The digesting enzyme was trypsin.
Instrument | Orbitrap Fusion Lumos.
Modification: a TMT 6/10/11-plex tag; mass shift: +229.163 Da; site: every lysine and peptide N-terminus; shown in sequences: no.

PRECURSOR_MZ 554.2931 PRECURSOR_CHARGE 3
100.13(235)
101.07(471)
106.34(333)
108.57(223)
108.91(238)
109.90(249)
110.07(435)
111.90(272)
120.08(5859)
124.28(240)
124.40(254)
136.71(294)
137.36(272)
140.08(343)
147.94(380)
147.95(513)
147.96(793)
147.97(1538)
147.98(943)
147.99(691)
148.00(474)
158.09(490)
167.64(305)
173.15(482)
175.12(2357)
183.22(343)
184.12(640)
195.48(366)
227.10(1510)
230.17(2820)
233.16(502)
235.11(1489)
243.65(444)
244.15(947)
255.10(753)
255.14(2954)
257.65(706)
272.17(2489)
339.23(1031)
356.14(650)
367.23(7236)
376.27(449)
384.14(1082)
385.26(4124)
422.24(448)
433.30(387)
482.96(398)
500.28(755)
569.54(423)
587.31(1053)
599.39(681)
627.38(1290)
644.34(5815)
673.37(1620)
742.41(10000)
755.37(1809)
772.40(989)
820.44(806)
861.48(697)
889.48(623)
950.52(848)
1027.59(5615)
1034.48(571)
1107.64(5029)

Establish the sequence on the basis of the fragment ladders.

Precursor record: m/z 554.2931 | charge 3+ | neutral mass 1659.857 Da.

Here is the y series, read from the C-terminus and starting from water plus a proton (19.018):
y1 175.12: +156.10 = R
y2 272.17: +97.05 = P
y3 385.26: +113.09 = L/I
y4 500.28: +115.02 = D
y5 587.31: +87.03 = S
y6 644.34: +57.03 = G
y7 772.40: +128.06 = Q
y9 1034.48: +262.08 = a gap, perhaps D + F, or D + M(+15.99), or M + M
The whole peptide (MH+) lies 626.38 above the last y ion, matching a gap, not read here

Start at 1.007 (a proton) and follow the b series from the N-terminus:
b1 367.23: +366.22 = H with the terminal +229.16
b3 627.38: +260.15 = a gap, perhaps F + L/I
b4 742.41: +115.03 = D
b5 889.48: +147.07 = F

Together the steps give H[gap 260.15]DFQGSDLPR, with each open stretch written as its mass. Mass does not tell L from I, so L stands for either.

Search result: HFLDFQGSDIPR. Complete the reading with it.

Gap 260.15 -> FL (260.152)
Total: 1659.857 Da calculated, 1659.857 Da from the precursor.

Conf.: firm, 99%
What each peak is: 101.07 Imm-Q | 110.07 Imm-H | 120.08 Imm-F | 158.09 y1-NH3 | 175.12 y1 | 184.12 b1^2+ | 230.17 cleaved tag | 255.14 y2-NH3 | 257.65 b2^2+ | 272.17 y2 | 339.23 a1 | 367.23 b1 | 385.26 y3 | 500.28 y4 | 587.31 y5 | 599.39 a3 | 627.38 b3 | 644.34 y6 | 742.41 b4 | 755.37 y7-NH3 | 772.40 y7 | 861.48 a5 | 889.48 b5 | 1034.48 y9